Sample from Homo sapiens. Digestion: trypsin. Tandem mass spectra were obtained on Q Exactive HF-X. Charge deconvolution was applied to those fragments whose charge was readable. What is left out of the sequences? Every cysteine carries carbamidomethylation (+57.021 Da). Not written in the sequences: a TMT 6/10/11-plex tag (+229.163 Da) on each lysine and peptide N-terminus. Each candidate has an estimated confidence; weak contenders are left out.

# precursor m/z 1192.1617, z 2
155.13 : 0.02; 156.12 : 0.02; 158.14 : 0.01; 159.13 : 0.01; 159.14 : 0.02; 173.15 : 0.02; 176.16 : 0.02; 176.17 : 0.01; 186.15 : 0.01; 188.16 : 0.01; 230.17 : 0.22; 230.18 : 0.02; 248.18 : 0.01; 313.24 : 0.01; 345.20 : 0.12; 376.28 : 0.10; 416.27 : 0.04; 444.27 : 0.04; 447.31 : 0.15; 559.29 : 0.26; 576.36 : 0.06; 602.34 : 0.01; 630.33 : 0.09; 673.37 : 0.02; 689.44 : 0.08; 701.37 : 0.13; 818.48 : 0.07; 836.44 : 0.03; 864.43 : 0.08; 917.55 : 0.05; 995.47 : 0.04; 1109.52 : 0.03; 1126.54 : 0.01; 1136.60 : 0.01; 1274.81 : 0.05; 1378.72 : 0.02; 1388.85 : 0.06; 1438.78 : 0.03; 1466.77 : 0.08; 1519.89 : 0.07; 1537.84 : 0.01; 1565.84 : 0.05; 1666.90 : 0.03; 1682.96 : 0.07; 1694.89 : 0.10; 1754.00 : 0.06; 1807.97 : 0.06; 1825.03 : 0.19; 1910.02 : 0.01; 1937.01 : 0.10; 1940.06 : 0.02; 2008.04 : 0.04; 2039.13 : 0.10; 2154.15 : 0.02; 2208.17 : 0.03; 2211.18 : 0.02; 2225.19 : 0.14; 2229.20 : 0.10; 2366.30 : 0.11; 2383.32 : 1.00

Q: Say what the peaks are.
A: precursor (2383.32), b3 (559.29), intact tag (230.17), y12 (1825.03), y2 (447.31), b5 (701.37), b1 (345.20), b11 (1694.89), y1 (376.28), y14 (2039.13), b13 (1937.01), b4 (630.33), b9 (1466.77), b6 (864.43), y4 (689.44), y5 (818.48), y9 (1519.89), y10 (1682.96), y8 (1388.85), y3 (576.36), b12 (1807.97), y11 (1754.00), b10 (1565.84), y6 (917.55), y7 (1274.81), b14 (2008.04), b2 (444.27), b7 (995.47), a2 (416.27), b8 (1109.52), a9 (1438.78), a11 (1666.90), a6 (836.44), a5 (673.37), y13 (1940.06), a10 (1537.84), a4 (602.34)

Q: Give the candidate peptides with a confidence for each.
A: DVDAAYMNKVELEAK
Confidence: 99%

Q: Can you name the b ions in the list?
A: b1, b2, b3, b4, b5, b6, b7, b8, b9, b10, b11, b12, b13 and b14.